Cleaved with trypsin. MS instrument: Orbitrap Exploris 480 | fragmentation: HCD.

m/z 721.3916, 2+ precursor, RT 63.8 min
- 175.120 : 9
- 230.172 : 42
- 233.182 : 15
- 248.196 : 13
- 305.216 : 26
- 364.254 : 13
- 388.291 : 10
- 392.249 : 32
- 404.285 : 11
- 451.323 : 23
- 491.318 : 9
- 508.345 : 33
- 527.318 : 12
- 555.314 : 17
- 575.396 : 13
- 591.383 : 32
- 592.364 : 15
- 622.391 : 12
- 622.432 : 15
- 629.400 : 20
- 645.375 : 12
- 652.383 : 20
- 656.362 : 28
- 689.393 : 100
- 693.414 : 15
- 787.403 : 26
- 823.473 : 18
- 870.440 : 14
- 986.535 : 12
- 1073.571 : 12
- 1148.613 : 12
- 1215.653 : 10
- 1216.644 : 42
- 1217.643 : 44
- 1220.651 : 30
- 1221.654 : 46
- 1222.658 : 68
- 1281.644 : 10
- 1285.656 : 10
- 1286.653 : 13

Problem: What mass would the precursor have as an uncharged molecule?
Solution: It is 1440.769 Da, since (m/z − 1.00728) × 2 gives that value.

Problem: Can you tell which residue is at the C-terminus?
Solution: Lysine, K.

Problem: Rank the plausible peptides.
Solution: [TMTpro]-SYTMM[Oxidation]GK[TMTpro] (high, 95%)

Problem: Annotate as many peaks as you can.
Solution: 451.323 (y1+), 508.345 (y2+), 392.249 (b1+), 555.314 (b2+), 656.362 (b3+), 787.403 (b4+), 491.318 (y2-NH3+), 591.383 (y3-CH4SO+), 823.473 (y5-CH4SO+), 870.440 (y5-NH3+), 986.535 (y6-CH4SO+), 364.254 (a1+), 527.318 (a2+), 689.393 (precursor-CH4SO++), 305.216 (tag ion)

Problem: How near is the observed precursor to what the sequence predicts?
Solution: Against the calculated m/z of 721.3874, the error is +5.9 ppm.

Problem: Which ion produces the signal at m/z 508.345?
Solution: The peak at m/z 508.345 is assigned to y2+, which represents the last 2 residues (GK), charge 1+.

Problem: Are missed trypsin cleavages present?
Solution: No.